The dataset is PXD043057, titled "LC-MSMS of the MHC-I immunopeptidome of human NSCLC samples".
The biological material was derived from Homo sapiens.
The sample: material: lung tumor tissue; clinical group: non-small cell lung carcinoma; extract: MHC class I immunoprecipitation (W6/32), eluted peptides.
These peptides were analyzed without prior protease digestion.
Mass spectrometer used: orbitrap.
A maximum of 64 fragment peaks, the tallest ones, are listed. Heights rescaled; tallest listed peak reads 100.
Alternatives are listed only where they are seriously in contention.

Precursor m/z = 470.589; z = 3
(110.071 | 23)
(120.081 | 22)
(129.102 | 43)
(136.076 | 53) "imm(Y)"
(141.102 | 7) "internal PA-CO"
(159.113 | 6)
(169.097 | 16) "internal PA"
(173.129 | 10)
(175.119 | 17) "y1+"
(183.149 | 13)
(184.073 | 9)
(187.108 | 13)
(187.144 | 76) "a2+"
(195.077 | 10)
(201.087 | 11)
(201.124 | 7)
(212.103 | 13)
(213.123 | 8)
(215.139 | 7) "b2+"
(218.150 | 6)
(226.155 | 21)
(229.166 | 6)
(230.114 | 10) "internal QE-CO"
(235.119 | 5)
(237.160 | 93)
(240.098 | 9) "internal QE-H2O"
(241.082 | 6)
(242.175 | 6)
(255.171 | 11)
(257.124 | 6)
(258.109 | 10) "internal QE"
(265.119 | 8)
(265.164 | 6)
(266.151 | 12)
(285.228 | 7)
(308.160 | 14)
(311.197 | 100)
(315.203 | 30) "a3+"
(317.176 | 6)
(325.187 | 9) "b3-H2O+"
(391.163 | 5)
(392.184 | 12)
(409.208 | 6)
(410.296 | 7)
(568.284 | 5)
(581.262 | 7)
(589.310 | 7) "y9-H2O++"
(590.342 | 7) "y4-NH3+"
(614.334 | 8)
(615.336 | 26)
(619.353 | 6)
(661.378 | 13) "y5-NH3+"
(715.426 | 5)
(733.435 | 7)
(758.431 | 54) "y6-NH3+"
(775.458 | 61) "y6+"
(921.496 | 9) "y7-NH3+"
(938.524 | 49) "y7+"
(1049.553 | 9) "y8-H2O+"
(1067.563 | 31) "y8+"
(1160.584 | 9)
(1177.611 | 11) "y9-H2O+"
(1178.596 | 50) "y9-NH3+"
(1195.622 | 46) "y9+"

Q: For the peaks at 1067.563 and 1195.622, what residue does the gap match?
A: The gap comes to 128.059. The residue that fits is glutamine (Q), residue mass 128.059.

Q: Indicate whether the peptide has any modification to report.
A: No, none to report.

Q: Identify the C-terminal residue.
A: That is arginine (R).

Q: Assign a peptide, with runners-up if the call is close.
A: TLQEYPAIRYR
Probability correct: 99%

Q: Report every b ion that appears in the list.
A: b2.

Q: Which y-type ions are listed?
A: y1, y6, y7, y8 and y9.

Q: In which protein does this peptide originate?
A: Syntaxin-binding protein 2 (STXBP2, Q15833), residues 182 to 192.

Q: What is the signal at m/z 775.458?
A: The ion y6+ gives the peak at m/z 775.458; it corresponds to the last 6 residues (PAIRYR), charge 1+.